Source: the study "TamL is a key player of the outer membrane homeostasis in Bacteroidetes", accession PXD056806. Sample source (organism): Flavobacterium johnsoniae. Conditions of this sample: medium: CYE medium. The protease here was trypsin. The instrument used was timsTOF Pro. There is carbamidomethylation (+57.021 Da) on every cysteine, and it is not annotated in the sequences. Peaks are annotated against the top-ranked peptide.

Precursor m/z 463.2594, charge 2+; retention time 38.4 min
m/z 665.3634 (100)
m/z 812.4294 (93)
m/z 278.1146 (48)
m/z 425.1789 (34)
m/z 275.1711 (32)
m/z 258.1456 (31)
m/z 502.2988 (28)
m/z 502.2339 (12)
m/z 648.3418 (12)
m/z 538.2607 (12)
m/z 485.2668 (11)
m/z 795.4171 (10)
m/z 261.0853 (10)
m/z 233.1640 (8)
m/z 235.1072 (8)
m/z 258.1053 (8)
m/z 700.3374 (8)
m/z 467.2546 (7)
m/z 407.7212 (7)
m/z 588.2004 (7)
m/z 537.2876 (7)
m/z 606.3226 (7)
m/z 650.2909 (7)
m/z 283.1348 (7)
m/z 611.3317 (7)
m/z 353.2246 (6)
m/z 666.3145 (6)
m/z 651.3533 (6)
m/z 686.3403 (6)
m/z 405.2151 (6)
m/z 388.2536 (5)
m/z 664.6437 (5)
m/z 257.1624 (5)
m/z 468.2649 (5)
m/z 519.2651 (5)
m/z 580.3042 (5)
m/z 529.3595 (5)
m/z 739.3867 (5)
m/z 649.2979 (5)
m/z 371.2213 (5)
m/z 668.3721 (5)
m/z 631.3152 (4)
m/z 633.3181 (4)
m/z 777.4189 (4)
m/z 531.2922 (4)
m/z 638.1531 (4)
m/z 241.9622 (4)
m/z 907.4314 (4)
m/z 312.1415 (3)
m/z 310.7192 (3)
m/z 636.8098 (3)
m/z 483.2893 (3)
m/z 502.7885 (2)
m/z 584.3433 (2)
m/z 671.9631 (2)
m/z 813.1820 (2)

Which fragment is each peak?
y2+ +QK	275.1711
y3+ +I	388.2536
y4+ +N	502.2988
y5+ +Y	665.3634
y6+ +F	812.4294
b4+	538.2607
b5+ +I	651.3533
y2-H2O+	257.1624
y2-NH3+	258.1456
y4-NH3+	485.2668
y5-NH3+	648.3418
y6-NH3+	795.4171
a2+	233.1640
internal-YN	278.1146
internal-FYN	425.1789

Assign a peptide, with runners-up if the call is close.
1. IFYNIQK: 99%

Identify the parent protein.
N-acetyl-alpha-D-glucosaminyl L-malate synthase BshA (SAMN05444388_10250, A0A1M5IEC5), residues 220 to 226; it is shared, with other genes numbering 1.